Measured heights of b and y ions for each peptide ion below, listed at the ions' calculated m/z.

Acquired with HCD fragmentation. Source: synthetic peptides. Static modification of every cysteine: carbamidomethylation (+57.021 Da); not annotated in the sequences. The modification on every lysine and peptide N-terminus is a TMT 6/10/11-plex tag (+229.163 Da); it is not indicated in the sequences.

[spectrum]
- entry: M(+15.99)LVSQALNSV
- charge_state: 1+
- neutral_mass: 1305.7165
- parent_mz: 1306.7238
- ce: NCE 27
mass,relative abundance %,Annotation
377.2056,20,b(1)
490.2897,31,b(2)
503.2824,2,y(5)
589.3581,100,b(3)
631.3409,2,y(6)
676.3901,36,b(4)
718.3730,4,y(7)
804.4487,74,b(5)
817.4414,2,y(8)
875.4858,93,b(6)
930.5255,5,y(9)
988.5699,100,b(7)
1102.6128,65,b(8)
1189.6448,47,b(9)

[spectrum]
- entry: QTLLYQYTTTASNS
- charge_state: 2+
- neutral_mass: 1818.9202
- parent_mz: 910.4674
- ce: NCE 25
mass,relative abundance %,Annotation
220.0928,19,y(2)
307.1248,25,y(3)
358.2288,6,b(1)
378.1619,18,y(4)
459.2765,8,b(2)
479.2096,13,y(5)
572.3605,24,b(3)
580.2573,14,y(6)
681.3050,6,y(7)
685.4446,73,b(4)
844.3683,8,y(8)
848.5079,59,b(5)
976.5665,100,b(6)
1139.6299,64,b(7)
1240.6775,38,b(8)
1341.7252,19,b(9)
1442.7728,12,b(10)
1513.8099,11,b(11)
1600.8420,7,b(12)

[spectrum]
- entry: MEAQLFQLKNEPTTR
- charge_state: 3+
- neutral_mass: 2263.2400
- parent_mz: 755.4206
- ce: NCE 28
mass,relative abundance %,Annotation
175.1190,35,y(1)
276.1666,6,y(2)
361.2107,19,b(1)
474.2671,100,y(4)
490.2533,23,b(2)
537.8089,9,y(7)++
561.2904,13,b(3)
594.3509,8,y(8)++
603.3097,6,y(5)
658.3802,8,y(9)++
689.3490,34,b(4)
717.3526,13,y(6)
731.9144,10,y(10)++
774.4547,27,b(9)++
788.4564,6,y(11)++
802.4330,27,b(5)
831.4761,13,b(10)++
852.4857,6,y(12)++
888.0043,21,y(13)++
895.9974,69,b(11)++
949.5015,10,b(6)
952.5256,14,y(14)++
995.0476,5,b(13)++
1045.5714,21,b(14)++

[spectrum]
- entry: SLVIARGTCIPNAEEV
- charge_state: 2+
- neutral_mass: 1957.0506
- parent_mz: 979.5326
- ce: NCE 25
mass,relative abundance %,Annotation
317.2022,7,b(1)
430.2863,9,b(2)
529.3547,15,b(3)
642.4388,9,b(4)
650.8841,14,b(10)++
658.3043,73,y(6)
699.4105,5,b(11)++
713.4759,4,b(5)
756.4319,15,b(12)++
771.3883,6,y(7)
791.9505,29,b(13)++
856.4717,72,b(14)++
869.5770,5,b(6)
920.9930,100,b(15)++
1027.6461,4,b(8)
1089.4882,3,y(10)
1187.6768,4,b(9)
1245.5892,4,y(11)
1300.7609,49,b(10)
1316.6263,6,y(12)
1429.7104,8,y(13)
1528.7788,4,y(14)
1641.8629,3,y(15)